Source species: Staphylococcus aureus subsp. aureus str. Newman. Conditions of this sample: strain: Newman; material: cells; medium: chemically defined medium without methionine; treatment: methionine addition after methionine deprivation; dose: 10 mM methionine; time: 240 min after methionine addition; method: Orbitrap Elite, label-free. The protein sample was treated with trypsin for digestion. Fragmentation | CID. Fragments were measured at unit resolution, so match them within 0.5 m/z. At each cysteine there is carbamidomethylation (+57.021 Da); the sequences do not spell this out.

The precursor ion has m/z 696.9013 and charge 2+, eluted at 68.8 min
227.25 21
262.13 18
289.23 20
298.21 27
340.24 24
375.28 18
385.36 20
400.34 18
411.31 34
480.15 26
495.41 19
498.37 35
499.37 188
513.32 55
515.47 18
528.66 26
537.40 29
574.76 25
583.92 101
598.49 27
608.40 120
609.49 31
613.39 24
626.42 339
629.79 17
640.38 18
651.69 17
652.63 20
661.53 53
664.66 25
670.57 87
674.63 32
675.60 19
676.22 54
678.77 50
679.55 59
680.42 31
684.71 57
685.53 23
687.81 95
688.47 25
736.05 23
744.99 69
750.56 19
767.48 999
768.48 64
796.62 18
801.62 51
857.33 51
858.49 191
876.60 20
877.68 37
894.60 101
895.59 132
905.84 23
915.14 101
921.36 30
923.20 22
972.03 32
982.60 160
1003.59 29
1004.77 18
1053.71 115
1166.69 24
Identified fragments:
m/z 289.23: y2
m/z 499.37: y4
m/z 613.39: y5
m/z 670.57: y6
m/z 767.48: y7
m/z 895.59: y8
m/z 982.60: y9
m/z 1053.71: y10
m/z 1166.69: y11
m/z 583.92: y11^2+
m/z 227.25: b2
m/z 340.24: b3
m/z 411.31: b4
m/z 498.37: b5
m/z 626.42: b6
m/z 894.60: b9
m/z 608.40: b6-H2O
m/z 876.60: b9-H2O
m/z 598.49: a6
m/z 687.81: precursor-H2O^2+
m/z 768.48: y7 13C
Proposed sequence: ILIASQPGNPLNR
Confidence: 99%
Mods: none
Precursor error: -0.3 ppm
Matched intensity: 64%
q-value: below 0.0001
From protein: DNA polymerase III PolC-type (polC, A6QGG4)
Residues: 750-762
Species: Staphylococcus aureus